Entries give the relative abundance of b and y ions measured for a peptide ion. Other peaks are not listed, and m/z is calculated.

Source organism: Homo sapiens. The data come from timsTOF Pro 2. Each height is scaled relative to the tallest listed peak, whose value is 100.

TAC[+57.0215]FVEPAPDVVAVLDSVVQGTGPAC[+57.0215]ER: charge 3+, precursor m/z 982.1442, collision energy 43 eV
- 333.123 / 27% [b3]
- 464.192 / 39% [y3]
- 480.191 / 38% [b4]
- 488.219 / 22% [y9^2]
- 537.753 / 25% [y10^2]
- 579.260 / 38% [b5]
- 632.282 / 100% [y5]
- 689.304 / 42% [y6]
- 708.302 / 43% [b6]
- 744.859 / 26% [y14^2]
- 790.351 / 35% [y7]
- 847.373 / 32% [y8]
- 876.392 / 9% [b8]
- 879.446 / 9% [y17^2]
- 975.431 / 49% [y9]
- 1074.500 / 37% [y10]
- 1088.472 / 40% [b10]
- 1173.568 / 12% [y11]
- 1183.586 / 23% [y23^2]
- 1187.540 / 38% [b11]
- 1286.609 / 32% [b12]
- 1357.646 / 36% [b13]
- 1375.627 / 19% [y13]
- 1456.714 / 9% [b14]
- 1569.798 / 18% [b15]

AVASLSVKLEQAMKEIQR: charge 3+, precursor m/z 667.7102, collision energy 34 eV
- 242.150 / 8% [b3]
- 329.182 / 22% [b4]
- 402.723 / 54% [y6^2]
- 416.262 / 39% [y3]
- 438.242 / 40% [y7^2]
- 502.271 / 35% [y8^2]
- 545.304 / 51% [y4]
- 566.793 / 42% [y9^2]
- 599.346 / 68% [b12^2]
- 623.335 / 27% [y10^2]
- 673.399 / 45% [y5]
- 687.382 / 23% [y11^2]
- 736.916 / 28% [y12^2]
- 780.432 / 100% [y13^2]
- 793.435 / 8% [b15^2]
- 804.440 / 20% [y6]
- 836.974 / 46% [y14^2]
- 869.545 / 52% [b9]
- 875.477 / 44% [y7]
- 880.490 / 48% [y15^2]
- 916.009 / 48% [y16^2]
- 1003.535 / 8% [y8]
- 1132.578 / 38% [y9]
- 1245.662 / 20% [y10]
- 1373.757 / 8% [y11]

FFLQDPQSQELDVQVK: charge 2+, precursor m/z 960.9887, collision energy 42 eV
- 246.181 / 18% [y2]
- 295.144 / 33% [b2]
- 374.240 / 19% [y3]
- 408.228 / 51% [b3]
- 473.308 / 25% [y4]
- 536.287 / 92% [b4]
- 588.335 / 53% [y5]
- 651.314 / 100% [b5]
- 701.419 / 6% [y6]
- 748.366 / 26% [b6]
- 830.462 / 39% [y7]
- 876.425 / 21% [b7]
- 958.520 / 6% [y8]
- 963.457 / 14% [b8]
- 1045.552 / 39% [y9]
- 1091.516 / 25% [b9]
- 1220.558 / 22% [b10]
- 1270.664 / 40% [y11]
- 1333.642 / 30% [b11]
- 1385.691 / 19% [y12]
- 1448.669 / 16% [b12]
- 1513.749 / 6% [y13]
- 1547.738 / 6% [b13]
- 1626.833 / 14% [y14]
- 1675.796 / 6% [b14]